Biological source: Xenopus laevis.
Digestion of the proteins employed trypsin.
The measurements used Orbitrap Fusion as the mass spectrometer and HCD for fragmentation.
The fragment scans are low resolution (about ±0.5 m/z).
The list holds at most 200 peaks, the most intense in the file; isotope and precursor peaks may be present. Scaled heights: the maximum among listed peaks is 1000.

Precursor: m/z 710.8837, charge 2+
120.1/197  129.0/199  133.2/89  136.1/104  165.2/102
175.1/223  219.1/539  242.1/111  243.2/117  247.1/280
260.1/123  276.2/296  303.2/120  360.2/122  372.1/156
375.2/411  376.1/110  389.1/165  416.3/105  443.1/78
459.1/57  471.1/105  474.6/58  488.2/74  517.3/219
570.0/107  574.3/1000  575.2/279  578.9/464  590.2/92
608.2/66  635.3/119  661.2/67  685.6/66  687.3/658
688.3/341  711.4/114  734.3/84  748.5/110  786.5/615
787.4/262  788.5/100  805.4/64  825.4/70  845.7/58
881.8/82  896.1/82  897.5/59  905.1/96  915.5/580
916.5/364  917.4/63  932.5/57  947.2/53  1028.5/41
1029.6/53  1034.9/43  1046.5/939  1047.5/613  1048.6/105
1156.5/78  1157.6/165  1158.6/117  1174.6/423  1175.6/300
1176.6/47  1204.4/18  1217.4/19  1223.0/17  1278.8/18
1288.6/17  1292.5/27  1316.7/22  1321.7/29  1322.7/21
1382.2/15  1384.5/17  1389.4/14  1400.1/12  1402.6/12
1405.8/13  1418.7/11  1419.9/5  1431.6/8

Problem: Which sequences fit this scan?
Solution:
1) VFQMEVLGTLQR - 0.99

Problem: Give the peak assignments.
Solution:
175.1  y1
303.2  y2
416.3  y3
517.3  y4
574.3  y5
687.3  y6
786.5  y7
915.5  y8
1046.5  y9
1174.6  y10
1321.7  y11
661.2  y11^2
247.1  b2
375.2  b3
635.3  b5
734.3  b6
897.5  y8-H2O
1028.5  y9-H2O
1029.6  y9-NH3
1156.5  y10-H2O
1157.6  y10-NH3
578.9  y10-H2O^2
488.2  b4-H2O
219.1  a2
120.1  immonium F
376.1  b3 isotope
575.2  y5 isotope
688.3  y6 isotope
787.4  y7 isotope
916.5  y8 isotope
1047.5  y9 isotope
1158.6  y10-NH3 isotope
1175.6  y10 isotope
1322.7  y11 isotope